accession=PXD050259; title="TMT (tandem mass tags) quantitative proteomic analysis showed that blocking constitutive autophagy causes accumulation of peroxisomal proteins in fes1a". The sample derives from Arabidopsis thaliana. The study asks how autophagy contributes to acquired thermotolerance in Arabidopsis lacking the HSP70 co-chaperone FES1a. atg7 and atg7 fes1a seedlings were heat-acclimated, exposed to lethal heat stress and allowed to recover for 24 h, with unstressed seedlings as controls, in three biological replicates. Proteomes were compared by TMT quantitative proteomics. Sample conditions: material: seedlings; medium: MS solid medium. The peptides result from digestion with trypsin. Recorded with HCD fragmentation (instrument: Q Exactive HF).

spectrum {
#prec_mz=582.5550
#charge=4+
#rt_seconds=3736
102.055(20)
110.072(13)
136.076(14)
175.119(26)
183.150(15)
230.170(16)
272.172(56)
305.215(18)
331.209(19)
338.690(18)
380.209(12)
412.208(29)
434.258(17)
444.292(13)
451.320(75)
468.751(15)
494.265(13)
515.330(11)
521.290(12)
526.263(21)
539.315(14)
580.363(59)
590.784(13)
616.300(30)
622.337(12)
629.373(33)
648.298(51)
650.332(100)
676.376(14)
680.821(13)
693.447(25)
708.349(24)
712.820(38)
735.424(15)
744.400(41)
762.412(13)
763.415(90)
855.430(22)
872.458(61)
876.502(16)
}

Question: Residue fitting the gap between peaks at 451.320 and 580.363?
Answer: They sit 129.043 apart, and that matches glutamate (E) (residue mass 129.043).

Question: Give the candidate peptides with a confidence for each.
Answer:
* [+304.2071]-AYHM[+15.9949]IDEDEPLLEK[+304.2071] (confidence 99%)

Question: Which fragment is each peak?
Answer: 451.320 -> y1; 580.363 -> y2; 693.447 -> y3; 539.315 -> b2; 676.376 -> b3; 338.690 -> b3++; 412.208 -> b4++; 468.751 -> b5++; 526.263 -> b6++; 590.784 -> b7++; 648.298 -> b8++; 712.820 -> b9++; 744.400 -> y10-NH3++; 102.055 -> immonium E; 110.072 -> immonium H; 136.076 -> immonium Y; 305.215 -> intact tag
Probably mixed in: [+304.2071]-ESELIQDNALGVR/3 at m/z 583.32, with 175.119 -> y1; 331.209 -> y3; 444.292 -> y4; 515.330 -> y5; 521.290 -> b2; 629.373 -> y6; 650.332 -> b3; 763.415 -> b4; 872.458 -> y8; 876.502 -> b5